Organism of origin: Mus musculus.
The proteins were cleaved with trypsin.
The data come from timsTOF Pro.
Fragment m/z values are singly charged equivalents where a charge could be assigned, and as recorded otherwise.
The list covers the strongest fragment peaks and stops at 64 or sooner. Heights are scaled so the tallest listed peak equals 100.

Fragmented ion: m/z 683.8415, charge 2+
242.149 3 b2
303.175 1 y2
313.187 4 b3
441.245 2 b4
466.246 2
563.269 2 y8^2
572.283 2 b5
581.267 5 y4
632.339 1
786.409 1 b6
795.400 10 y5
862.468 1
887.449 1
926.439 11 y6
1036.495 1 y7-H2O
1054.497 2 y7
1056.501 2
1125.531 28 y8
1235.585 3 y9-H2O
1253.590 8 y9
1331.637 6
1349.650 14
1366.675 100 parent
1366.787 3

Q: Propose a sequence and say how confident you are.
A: {"LQAQMK[hydroxyisobutyryl]DYQR": "good"}

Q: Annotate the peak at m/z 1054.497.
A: For m/z 1054.497, the assignment is y7: the last 7 residues (QMKDYQR), charge 1+.

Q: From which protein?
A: Myosin-10 (Myh10, Q61879), residues 1650 to 1659.

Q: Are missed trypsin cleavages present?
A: No missed sites.